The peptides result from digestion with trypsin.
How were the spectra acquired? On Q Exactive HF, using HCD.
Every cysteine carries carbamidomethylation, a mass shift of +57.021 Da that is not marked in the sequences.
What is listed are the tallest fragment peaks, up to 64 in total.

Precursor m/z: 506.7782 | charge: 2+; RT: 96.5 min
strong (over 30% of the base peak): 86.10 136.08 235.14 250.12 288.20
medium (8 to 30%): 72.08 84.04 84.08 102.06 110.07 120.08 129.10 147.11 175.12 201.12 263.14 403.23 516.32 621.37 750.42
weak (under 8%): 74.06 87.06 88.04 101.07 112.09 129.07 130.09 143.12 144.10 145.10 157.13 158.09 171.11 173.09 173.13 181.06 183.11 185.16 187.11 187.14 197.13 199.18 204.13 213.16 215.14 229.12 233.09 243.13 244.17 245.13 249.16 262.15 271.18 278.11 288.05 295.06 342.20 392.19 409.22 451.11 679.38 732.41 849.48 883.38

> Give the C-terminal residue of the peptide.
Arginine, written R.

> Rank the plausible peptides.
1. YVEIVFSR (prob. 0.99)

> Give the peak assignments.
imm Y (136.08) | imm L/I (86.10) | a2 (235.14) | imm V (72.08) | y6 (750.42) | y1 (175.12) | imm F (120.08) | imm E (102.06) | int VE-CO (201.12) | b2 (263.14) | imm E-H2O (84.04) | y5 (621.37) | y3 (409.22) | int IV-CO (185.16) | b3 (392.19) | int VE (229.12) | y1-NH3 (158.09) | y7 (849.48) | int EI-CO (215.14) | int VEI (342.20) | int EI (243.13) | b2-H2O (245.13) | y6-H2O (732.41) | y2 (262.15) | int IV (213.16) | imm R-NH3 (112.09)

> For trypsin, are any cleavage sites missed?
Count: 0.

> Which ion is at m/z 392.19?
m/z 392.19: b3, the first 3 residues (YVE), charge 1+.

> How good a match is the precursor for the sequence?
Calculated m/z 506.7767 implies an error of +2.9 ppm.

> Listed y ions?
y1, y2, y3, y5, y6 and y7.